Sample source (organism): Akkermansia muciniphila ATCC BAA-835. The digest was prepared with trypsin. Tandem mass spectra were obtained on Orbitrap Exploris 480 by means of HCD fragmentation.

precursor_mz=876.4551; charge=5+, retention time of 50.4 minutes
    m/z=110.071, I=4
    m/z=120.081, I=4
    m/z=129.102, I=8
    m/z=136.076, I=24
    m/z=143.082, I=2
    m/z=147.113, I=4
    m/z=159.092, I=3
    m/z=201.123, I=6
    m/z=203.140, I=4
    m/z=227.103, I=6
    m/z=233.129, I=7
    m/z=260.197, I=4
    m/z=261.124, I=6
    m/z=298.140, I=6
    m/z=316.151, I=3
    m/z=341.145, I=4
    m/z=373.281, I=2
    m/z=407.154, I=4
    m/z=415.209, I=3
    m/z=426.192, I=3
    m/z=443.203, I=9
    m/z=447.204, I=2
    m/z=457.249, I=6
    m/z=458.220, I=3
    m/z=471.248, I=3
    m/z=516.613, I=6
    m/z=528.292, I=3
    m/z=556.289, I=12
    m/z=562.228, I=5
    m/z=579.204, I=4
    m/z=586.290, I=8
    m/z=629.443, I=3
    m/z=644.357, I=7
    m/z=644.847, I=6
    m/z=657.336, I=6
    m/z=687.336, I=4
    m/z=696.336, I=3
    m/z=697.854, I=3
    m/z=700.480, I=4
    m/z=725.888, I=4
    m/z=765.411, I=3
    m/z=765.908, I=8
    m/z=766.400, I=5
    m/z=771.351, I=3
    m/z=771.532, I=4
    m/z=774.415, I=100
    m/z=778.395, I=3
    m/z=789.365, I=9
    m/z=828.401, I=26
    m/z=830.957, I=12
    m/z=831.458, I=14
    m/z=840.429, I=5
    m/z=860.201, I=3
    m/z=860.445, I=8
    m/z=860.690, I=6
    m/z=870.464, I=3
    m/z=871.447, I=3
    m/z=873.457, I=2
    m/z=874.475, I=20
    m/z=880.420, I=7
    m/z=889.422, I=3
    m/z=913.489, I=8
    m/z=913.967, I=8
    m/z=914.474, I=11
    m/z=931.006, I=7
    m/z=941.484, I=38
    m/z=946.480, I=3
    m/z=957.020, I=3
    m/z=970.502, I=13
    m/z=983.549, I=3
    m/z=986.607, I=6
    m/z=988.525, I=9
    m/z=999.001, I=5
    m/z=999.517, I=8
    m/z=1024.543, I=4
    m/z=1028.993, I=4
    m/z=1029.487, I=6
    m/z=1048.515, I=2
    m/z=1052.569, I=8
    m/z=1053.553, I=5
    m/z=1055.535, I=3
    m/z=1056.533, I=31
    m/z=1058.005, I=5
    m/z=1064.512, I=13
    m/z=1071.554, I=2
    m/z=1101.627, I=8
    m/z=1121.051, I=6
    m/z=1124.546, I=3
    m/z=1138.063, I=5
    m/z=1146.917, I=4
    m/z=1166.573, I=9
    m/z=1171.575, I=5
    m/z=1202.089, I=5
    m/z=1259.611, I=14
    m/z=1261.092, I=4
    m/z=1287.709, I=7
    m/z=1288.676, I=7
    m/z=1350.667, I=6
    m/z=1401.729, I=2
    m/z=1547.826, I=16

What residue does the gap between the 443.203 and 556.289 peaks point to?
A difference of 113.086 is observed; it matches leucine or isoleucine (L/I), residue mass 113.084.

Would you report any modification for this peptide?
No reportable modification.

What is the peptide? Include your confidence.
{"AYAHITGGGLPENLERFLGDYGADLSIPYWDNTAAQKILK": 0.99}

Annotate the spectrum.
y13^2 = 774.415 | b10 = 941.484 | b20^2 = 1056.533 | b9 = 828.401 | immonium Y = 136.076 | y15^2 = 874.475 | y13 = 1547.826 | b24^2 = 1259.611 | y14^2 13C = 831.458 | b18^2 = 970.502 | b5 = 556.289 | y14^2 = 830.957 | b17^2 13C = 914.474 | y17^2 = 988.525 | b4 = 443.203 | b22^2 = 1166.573 | b17^2 = 913.967 | y10 = 1101.627 | y1-H2O = 129.102 | y13-NH3^2 = 765.908 | y19^2 = 1052.569 | a10 = 913.489 | y11^2 = 644.357 | y16^2 = 931.006 | y11 = 1287.709 | int(PY-CO) = 233.129 | y9 = 986.607 | int(PE) = 227.103 | int(DLS-H2O) = 298.140 | y13^3 = 516.613 | int(PY) = 261.124 | b26-H2O^2 = 1350.667 | b6 = 657.336 | int(LS) = 201.123 | int(PYWD) = 562.228 | b16^2 = 840.429 | b23^2 = 1202.089 | b21^2 = 1138.063 | int(PEN) = 341.145 | y2 = 260.197 | immonium F = 120.081 | y6 = 700.480 | y1 = 147.113 | immonium H = 110.071 | int(DYGA) = 407.154 | y12^2 = 725.888 | a4 = 415.209 | y13-H2O^2 = 765.411 | b14^2 = 697.854 | a5 = 528.292 | int(DLS) = 316.151 | y5 = 629.443 | immonium W = 159.092 | b10^2 = 471.248 | y3 = 373.281 | int(AA) = 143.082 | int(PYW) = 447.204

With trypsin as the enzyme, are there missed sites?
Number missed: 2, directly after R16 and K37.

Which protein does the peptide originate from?
Phosphoribosylformylglycinamidine cyclo-ligase (Amuc_0457, B2UNI3), residues 239 to 278.

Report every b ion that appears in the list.
b4, b5, b6, b9, b10, b14, b16, b17, b18, b20, b21, b22, b23 and b24.